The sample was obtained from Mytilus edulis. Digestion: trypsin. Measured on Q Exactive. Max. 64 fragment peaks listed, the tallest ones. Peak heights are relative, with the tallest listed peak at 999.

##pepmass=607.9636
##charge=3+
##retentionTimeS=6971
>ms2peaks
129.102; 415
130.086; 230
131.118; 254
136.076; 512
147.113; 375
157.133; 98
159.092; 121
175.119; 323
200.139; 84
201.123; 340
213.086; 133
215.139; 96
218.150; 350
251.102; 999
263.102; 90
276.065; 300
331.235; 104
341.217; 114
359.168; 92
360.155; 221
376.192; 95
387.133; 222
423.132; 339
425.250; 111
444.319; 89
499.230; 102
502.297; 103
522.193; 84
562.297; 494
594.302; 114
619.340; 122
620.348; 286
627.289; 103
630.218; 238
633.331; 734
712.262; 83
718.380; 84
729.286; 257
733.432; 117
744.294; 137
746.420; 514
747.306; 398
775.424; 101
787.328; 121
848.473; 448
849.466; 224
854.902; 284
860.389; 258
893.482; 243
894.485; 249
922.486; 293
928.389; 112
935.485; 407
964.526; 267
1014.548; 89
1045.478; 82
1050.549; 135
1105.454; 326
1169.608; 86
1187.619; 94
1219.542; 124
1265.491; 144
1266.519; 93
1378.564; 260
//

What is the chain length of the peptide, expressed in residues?
Residues: 15.

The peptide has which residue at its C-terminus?
Lysine [K].

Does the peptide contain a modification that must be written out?
Yes. To report: carbamidomethylation on C2.

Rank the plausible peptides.
LC(+57.02)DFVHQFSEDIIAK
Assignment confidence: near certain, 99%

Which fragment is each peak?
147.11 (y(1)) | 218.15 (y(2)) | 331.24 (y(3)) | 444.32 (y(4)) | 775.42 (y(7)) | 922.49 (y(8)) | 1050.55 (y(9)) | 1187.62 (y(10)) | 594.30 (y(10)++) | 854.90 (y(14)++) | 1378.56 (b(11)) | 129.10 (y(1)-H2O) | 130.09 (y(1)-NH3) | 200.14 (y(2)-H2O) | 201.12 (y(2)-NH3) | 1169.61 (y(10)-H2O)